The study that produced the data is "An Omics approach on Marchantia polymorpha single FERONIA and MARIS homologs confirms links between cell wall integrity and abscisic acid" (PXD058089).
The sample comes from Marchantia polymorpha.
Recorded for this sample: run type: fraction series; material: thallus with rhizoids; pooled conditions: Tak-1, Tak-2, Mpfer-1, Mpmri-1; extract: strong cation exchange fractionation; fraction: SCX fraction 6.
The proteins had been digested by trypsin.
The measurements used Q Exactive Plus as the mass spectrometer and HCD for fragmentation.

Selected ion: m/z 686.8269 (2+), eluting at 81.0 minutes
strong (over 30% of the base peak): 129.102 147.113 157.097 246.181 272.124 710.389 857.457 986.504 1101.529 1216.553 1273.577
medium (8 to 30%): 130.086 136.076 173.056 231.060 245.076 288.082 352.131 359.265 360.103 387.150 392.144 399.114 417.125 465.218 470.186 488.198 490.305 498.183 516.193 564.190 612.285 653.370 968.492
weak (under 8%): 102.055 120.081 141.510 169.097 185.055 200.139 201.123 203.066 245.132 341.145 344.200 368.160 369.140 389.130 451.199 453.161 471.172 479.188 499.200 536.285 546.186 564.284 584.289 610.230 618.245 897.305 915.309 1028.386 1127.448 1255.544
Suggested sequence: VGDDEFGYMLVK
Posterior probability: 0.99
Other contenders: none
Calculated monoisotopic mass: 1371.6381 Da; Precursor mass error: +0.9 ppm; Matched intensity: 86%; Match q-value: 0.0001; Residues whose order the peaks leave open: none
Fragment annotation: 102.055: E immonium; 120.081: F immonium; 129.102: a2; 130.086: y1-NH3; 136.076: Y immonium; 147.113: y1; 157.097: b2; 173.056: int GD; 203.066: int DD-CO; 231.060: int DD; 245.076: int DE; 245.132: int ML; 246.181: y2; 272.124: b3; 288.082: int GDD; 344.200: int MLV; 352.131: int GYM; 359.265: y3; 360.103: int DDE; 368.160: int FGY; 369.140: b4-H2O; 387.150: b4; 392.144: int DEF; 417.125: int GDDE; 465.218: int GYML; 488.198: a5; 490.305: y4; 498.183: b5-H2O; 499.200: int FGYM; 516.193: b5; 653.370: y5; 710.389: y6; 857.457: y7; 968.492: y8-H2O; 986.504: y8; 1101.529: y9; 1216.553: y10; 1273.577: y11